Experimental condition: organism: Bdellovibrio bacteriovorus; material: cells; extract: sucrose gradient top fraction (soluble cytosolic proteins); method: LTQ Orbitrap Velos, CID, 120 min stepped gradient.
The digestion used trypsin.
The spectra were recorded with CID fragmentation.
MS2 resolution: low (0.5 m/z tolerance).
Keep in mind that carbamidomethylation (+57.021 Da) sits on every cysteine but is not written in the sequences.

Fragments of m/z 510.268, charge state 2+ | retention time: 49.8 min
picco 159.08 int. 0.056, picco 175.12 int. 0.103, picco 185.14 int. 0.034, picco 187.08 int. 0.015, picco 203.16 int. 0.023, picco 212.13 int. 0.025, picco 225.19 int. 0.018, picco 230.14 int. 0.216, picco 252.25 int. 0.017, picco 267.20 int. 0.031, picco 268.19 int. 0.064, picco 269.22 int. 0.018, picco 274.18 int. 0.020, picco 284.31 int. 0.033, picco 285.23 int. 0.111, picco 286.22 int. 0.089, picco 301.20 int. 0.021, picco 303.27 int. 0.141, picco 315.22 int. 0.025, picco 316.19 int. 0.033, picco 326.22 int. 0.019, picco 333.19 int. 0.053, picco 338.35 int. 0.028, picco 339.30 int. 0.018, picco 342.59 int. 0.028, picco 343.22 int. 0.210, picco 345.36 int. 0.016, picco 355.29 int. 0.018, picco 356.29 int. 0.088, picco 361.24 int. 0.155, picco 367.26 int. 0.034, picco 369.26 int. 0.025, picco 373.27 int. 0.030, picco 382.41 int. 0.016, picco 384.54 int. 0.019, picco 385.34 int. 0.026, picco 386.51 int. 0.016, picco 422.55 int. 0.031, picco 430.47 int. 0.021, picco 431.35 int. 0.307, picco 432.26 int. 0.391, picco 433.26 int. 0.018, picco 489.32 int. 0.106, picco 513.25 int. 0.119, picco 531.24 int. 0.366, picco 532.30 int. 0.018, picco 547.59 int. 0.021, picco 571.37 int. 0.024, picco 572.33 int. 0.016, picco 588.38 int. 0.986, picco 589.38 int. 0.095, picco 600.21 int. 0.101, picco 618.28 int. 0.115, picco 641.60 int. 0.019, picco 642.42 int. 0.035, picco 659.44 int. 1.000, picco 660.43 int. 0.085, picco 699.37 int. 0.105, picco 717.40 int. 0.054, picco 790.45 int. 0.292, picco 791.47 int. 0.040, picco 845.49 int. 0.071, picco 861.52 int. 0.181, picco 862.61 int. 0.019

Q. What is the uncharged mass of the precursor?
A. Computed: 1018.521 Da. Method: (m/z − 1.00728) × 2.

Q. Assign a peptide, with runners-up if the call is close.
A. SAAMAVSVQR [high]

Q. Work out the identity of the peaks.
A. 159.08 is b2, 175.12 is y1, 212.13 is b3-H2O, 230.14 is b3, 285.23 is y2-H2O, 303.27 is y2, 333.19 is a4, 343.22 is b4-H2O, 361.24 is b4, 385.34 is y3-NH3, 431.35 is y8^2, 432.26 is b5, 433.26 is b5 M+1, 489.32 is y4, 513.25 is b6-H2O, 531.24 is b6, 532.30 is b6 M+1, 571.37 is y5-NH3, 588.38 is y5, 589.38 is y5 M+1, 600.21 is b7-H2O, 618.28 is b7, 642.42 is y6-NH3, 659.44 is y6, 660.43 is y6 M+1, 699.37 is b8-H2O, 717.40 is b8, 790.45 is y7, 791.47 is y7 M+1, 845.49 is b9, 861.52 is y8, 862.61 is y8 M+1

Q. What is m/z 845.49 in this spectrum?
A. What appears at m/z 845.49 is b9, namely the first 9 residues (SAAMAVSVQ), charge 1+.